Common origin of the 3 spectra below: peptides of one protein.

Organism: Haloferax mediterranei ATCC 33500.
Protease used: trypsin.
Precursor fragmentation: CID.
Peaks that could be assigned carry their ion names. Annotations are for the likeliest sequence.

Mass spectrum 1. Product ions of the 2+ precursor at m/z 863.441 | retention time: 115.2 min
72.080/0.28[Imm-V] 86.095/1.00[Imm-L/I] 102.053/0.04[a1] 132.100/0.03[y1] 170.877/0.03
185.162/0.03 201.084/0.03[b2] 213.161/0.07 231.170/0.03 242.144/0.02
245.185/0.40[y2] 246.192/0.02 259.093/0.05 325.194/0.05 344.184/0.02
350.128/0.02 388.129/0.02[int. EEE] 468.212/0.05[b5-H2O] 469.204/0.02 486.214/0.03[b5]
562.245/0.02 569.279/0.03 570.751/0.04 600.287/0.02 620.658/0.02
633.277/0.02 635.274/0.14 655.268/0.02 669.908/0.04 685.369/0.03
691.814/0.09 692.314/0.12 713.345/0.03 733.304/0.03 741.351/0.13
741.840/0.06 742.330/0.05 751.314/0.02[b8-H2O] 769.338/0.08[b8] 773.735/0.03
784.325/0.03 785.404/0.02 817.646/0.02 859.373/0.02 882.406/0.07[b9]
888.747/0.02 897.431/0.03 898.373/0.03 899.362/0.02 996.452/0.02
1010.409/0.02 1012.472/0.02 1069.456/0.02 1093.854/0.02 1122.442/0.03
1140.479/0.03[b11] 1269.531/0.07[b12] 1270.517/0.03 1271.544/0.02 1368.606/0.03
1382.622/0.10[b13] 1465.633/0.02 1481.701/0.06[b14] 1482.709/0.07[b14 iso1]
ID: EAGLDPDAIEEELVIL (0.99)

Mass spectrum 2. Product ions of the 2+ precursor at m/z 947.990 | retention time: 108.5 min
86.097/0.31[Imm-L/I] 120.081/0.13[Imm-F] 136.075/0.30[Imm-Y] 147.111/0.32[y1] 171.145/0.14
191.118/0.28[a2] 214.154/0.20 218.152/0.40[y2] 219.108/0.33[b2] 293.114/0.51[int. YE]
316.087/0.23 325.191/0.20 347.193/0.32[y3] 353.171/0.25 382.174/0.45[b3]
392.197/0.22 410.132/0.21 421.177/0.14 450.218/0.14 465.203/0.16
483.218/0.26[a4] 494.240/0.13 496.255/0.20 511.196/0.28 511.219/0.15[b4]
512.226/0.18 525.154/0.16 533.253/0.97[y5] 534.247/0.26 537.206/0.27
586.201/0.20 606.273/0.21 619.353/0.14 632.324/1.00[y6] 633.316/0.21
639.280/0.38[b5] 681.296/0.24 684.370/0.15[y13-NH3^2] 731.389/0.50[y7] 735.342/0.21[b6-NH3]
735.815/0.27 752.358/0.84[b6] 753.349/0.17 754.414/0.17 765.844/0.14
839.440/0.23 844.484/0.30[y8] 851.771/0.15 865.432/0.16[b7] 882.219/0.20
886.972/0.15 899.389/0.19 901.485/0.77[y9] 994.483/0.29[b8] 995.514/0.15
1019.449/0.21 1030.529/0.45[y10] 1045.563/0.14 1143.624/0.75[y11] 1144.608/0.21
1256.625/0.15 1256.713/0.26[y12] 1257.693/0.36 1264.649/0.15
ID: AFYEQLLEGLVVGEEAK (0.99)

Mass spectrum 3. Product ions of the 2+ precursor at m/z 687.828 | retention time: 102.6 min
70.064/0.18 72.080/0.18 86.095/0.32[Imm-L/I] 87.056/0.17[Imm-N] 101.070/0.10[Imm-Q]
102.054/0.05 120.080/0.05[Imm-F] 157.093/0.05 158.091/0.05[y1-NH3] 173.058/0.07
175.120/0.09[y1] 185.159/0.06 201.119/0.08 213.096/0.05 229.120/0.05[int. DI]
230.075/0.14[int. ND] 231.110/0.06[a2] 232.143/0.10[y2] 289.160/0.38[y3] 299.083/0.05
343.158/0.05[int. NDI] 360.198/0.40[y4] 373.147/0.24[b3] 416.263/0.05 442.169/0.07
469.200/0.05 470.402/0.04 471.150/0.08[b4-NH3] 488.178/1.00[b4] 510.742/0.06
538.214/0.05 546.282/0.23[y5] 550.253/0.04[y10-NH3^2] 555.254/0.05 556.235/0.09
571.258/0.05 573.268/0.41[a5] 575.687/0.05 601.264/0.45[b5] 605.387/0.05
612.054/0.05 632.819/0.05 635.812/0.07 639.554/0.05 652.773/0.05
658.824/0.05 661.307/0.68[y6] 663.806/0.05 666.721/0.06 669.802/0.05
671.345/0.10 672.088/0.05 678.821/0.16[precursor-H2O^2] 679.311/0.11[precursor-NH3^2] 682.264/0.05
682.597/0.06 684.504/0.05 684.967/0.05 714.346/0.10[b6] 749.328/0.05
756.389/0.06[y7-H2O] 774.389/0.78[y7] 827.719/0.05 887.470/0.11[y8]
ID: [Gln->pyro-Glu]-QFNDILDWAGGR (0.99)

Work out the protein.
A-type ATP synthase subunit C (atpC, I3R1C9).

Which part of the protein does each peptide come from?
QFNDILDWAGGR (77-88), AFYEQLLEGLVVGEEAK (184-200), EAGLDPDAIEEELVIL (333-348).

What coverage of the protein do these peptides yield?
13% (45 of 348 residues).